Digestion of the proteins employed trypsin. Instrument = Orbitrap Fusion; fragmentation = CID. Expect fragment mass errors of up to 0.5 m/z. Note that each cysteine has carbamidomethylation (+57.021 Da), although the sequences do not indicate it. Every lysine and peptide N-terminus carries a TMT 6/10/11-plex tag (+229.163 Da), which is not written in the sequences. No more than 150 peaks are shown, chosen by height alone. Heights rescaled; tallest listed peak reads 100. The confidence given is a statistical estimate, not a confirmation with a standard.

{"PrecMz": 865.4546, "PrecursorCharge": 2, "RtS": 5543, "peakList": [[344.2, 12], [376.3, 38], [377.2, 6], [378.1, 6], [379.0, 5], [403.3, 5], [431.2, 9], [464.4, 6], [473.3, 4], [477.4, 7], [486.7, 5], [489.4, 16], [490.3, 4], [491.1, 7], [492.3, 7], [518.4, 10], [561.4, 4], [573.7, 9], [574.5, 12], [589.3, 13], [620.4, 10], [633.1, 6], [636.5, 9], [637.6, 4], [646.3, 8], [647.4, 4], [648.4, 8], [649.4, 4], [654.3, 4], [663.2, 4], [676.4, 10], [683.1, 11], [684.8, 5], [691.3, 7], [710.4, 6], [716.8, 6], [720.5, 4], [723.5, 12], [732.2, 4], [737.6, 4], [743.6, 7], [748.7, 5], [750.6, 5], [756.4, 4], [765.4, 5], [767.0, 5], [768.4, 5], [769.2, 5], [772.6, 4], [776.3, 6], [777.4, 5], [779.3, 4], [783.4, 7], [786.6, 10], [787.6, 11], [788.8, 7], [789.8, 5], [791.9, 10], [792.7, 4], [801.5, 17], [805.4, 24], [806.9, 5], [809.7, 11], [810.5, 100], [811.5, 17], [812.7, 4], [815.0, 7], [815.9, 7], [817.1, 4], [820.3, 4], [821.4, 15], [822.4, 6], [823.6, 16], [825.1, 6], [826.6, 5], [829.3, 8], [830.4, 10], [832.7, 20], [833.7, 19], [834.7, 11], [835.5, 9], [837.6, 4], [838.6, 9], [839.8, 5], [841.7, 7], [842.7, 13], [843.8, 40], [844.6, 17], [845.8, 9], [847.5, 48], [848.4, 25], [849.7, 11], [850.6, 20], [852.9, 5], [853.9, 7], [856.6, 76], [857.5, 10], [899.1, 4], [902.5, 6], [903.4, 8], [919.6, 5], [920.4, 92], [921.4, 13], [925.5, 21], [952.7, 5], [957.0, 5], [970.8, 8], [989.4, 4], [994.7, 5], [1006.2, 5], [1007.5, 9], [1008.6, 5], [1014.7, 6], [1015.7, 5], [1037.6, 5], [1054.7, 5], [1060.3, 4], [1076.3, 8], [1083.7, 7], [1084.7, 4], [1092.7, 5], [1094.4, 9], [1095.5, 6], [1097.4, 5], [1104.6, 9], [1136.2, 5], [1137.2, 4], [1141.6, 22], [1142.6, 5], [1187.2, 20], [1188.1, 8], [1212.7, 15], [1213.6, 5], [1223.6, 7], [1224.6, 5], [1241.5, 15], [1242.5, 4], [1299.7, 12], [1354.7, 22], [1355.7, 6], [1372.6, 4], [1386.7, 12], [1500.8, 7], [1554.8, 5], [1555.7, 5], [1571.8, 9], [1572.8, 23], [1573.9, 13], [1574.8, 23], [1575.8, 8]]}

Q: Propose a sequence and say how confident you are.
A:
1. NSSASEDSSFLK - 99%

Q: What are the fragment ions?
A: y1 +K at 376.3, y2 +L at 489.4, y3 +F at 636.5, y4 +S at 723.5, y5 +S at 810.5, y6 +D at 925.5, y7 +E at 1054.7, y8 +S at 1141.6, y9 +A at 1212.7, y10 +S at 1299.7, y11 +S at 1386.7, b1 +N at 344.2, b2 +S at 431.2, b3 +S at 518.4, b4 +A at 589.3, b5 +S at 676.4, b6 +E at 805.4, b7 +D at 920.4, b8 +S at 1007.5, b9 +S at 1094.4, b10 +F at 1241.5, b11 +L at 1354.7, b7-NH3 at 903.4, b8-H2O at 989.4, b10-H2O at 1223.6, a2 at 403.3, a4 at 561.4, a5 at 648.4, precursor-H2O²⁺ at 856.6, y1 isotope at 377.2, y3 isotope at 637.6, y5 isotope at 811.5, b7 isotope at 921.4, b8 isotope at 1008.6, b9 isotope at 1095.5, y8 isotope at 1142.6, b10 isotope at 1242.5, b11 isotope at 1355.7

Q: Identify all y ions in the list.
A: y1, y2, y3, y4, y5, y6, y7, y8, y9, y10 and y11.

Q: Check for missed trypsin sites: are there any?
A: There are none.

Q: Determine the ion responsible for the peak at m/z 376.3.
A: Identity of m/z 376.3: y1 - the last residue (K), charge 1+.

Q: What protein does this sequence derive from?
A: Very large A-kinase anchor protein (CRYBG3, Q68DQ2), residues 1019 to 1030.